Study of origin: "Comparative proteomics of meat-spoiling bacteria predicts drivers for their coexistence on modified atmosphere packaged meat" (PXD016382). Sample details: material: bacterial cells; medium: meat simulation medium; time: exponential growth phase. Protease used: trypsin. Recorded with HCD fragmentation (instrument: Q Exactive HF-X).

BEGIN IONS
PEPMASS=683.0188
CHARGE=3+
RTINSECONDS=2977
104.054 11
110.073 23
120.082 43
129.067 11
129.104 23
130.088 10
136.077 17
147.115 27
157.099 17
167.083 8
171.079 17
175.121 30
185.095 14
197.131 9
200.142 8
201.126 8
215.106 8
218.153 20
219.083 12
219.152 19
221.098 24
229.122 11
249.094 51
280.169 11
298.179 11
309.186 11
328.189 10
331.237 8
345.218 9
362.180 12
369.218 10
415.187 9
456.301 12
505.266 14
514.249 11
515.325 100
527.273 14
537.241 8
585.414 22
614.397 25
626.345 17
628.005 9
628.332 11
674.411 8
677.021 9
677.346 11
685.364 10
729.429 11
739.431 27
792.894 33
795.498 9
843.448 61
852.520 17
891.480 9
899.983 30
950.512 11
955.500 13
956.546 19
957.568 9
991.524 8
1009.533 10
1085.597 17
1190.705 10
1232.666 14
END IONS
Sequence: M[+15.9949]TLTNTHFEINDVPSLAK
Chance of being right: 99%
Precursor mass error: +12.4 ppm
Matched intensity: 59%
Bonds covered: 13 of 17
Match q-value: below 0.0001
Measured neutral mass: 2046.035 Da
Order not shown by the fragments: T4-T6, I10-N11, P14-S15
Peak labels: Imm-M at 104.054; Imm-H at 110.073; Imm-F at 120.082; y1-H2O at 129.104; y1-NH3 at 130.088; y1 at 147.115; b2-CH4SO at 185.095; int VP at 197.131; y2-H2O at 200.142; y2-NH3 at 201.126; int DV at 215.106; y2 at 218.153; a2 at 221.098; b2 at 249.094; b3-CH4SO at 298.179; y3 at 331.237; b3 at 362.180; int PSLA at 369.218; y5 at 515.325; b9-H2O 2+ at 537.241; y6 at 614.397; prec-H2O 3+ at 677.021; prec-NH3 3+ at 677.346; y12 2+ at 685.364; y7 at 729.429; y15 2+ at 843.448; y16-NH3 2+ at 891.480; y16 2+ at 899.983; y17 2+ at 950.512; y9 at 956.546; y10 at 1085.597; y11 at 1232.666